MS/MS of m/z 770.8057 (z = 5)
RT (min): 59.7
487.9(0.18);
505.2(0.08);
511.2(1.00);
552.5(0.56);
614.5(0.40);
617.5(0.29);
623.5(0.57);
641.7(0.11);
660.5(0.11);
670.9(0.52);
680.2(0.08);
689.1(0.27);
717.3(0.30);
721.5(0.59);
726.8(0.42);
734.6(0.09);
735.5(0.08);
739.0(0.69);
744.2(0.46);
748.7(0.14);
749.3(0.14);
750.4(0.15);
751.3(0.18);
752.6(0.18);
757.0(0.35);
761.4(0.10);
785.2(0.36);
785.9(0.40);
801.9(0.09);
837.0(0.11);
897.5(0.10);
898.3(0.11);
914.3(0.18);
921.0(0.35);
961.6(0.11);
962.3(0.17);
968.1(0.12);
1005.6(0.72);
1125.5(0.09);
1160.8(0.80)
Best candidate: [Acetyl]-MEEGGRDK[TMT6plex]APVQPQQSPAAAPGGTDEK[TMT6plex]PSGK[TMT6plex]
Confidence: 99%
Alternatives: none
Formula: C155[13C]12H272N43[15N]3O55S; Calculated mass: 3848.9936 Da; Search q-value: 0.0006; Protein match: 26S proteasome non-ATPase regulatory subunit 2 (PSMD2, Q13200); Residues the ladder does not order: M1-A9, P10-V11, P13-Q14, P17-A18, T24-D25, P28-K31
Marked peaks:
y5++: 487.9
y6++: 552.5
y15+++: 614.5
y4: 617.5
b9++: 623.5
y8++: 660.5
b16+++: 670.9
y9++: 689.1
y10++: 717.3
b11++: 721.5
b18+++: 726.8
y19+++: 761.4
b12++: 785.9
y13++ or y21+++: 837.0
b14++: 898.3
y15++: 921.0
b15++: 962.3
b16++: 1005.6
b19++: 1125.5
b20++: 1160.8

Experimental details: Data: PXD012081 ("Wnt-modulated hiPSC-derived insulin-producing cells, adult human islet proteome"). The sample under study is from Homo sapiens. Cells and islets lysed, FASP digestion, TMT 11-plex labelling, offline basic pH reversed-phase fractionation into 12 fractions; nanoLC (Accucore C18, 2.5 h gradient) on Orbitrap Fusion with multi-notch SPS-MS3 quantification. Experimental condition: run type: fraction series; material: hiPSC-derived pancreatic endocrine cells and adult pancreatic islets (mixed in TMT pool); extract: basic pH reversed-phase peptide fraction. The protease used was trypsin. MS/MS on Orbitrap Fusion, fragmentation by CID. Fragment masses are of low resolution, good to about 0.5 m/z.